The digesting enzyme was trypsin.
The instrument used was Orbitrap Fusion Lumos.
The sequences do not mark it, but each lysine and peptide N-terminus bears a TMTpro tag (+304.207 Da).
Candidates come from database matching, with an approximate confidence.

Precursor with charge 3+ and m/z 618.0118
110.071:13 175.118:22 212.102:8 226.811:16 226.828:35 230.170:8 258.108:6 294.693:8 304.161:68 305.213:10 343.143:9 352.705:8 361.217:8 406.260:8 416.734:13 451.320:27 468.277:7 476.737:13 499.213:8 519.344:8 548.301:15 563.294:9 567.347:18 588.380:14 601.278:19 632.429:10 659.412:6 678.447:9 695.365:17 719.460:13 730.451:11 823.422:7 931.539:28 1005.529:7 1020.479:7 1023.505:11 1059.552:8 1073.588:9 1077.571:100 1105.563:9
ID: GEGFQQ(+0.98)AVAAHK - highly likely
Explained intensity: 24%
Bond coverage: 8 of 11
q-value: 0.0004
Precursor neutral mass: 1851.014 Da
Order not shown by the fragments: G1-G3, Q6-A7
Fragment annotation: y1 451.320, y2 588.380, y2^2 294.693, y3 659.412, y4 730.451, b3 548.301, b4 695.365, b5 823.422, b7 1023.505, b8-17 1105.563, imm H 110.071, cleaved tag 305.213